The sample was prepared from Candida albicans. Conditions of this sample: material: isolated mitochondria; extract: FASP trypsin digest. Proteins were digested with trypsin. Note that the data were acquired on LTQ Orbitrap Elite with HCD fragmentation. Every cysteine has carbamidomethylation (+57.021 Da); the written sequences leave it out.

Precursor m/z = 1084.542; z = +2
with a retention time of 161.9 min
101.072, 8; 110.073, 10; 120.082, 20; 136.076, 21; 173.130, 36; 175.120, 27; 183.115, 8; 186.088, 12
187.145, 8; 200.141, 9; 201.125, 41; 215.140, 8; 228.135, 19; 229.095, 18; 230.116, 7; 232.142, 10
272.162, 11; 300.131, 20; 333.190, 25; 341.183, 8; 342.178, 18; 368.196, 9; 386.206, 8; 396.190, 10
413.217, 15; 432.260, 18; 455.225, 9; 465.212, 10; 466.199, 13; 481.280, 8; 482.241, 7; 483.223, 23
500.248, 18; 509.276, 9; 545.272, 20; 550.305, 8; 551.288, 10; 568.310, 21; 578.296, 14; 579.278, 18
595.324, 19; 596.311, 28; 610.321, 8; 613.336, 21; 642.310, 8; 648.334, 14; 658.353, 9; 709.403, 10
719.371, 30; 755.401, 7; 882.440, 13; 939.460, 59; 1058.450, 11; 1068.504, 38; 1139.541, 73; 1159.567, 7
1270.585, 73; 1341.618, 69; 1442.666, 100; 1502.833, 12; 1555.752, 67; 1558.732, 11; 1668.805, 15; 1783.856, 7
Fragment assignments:
- y1, 175.120
- y3, 333.190
- y4, 432.260
- y6, 648.334
- y7, 719.371
- y8, 882.440
- y9, 939.460
- y10, 1068.504
- y11, 1139.541
- y12, 1270.585
- y13, 1341.618
- y14, 1442.666
- y15, 1555.752
- b2, 201.125
- b3, 272.162
- b4, 386.206
- b5, 500.248
- b6, 613.336
- b2-H2O, 183.115
- b4-H2O, 368.196
- b5-H2O, 482.241
- b5-NH3, 483.223
- b6-H2O, 595.324
- b6-NH3, 596.311
- a2, 173.130
- internal-AN, 186.088
- internal-LT-CO, 187.145
- internal-NL-CO, 200.141
- internal-LT, 215.140
- internal-NL, 228.135
- internal-NN, 229.095
- internal-ANN, 300.131
- internal-NNL, 342.178
- internal-LANN, 413.217
- Y immonium, 136.076
Sequence: SLANNLLTAMAEGYASEVSAR
How sure: secure, 99%
Mods: none | From protein: ATP synthase subunit gamma (ATP3, A0A1D8PRY3) | Position in protein: 229-249 | Taxon: Candida albicans | Specificity: one end was not made by the enzyme | Order not shown by the fragments: S1-L2, S16-E17, S19-A20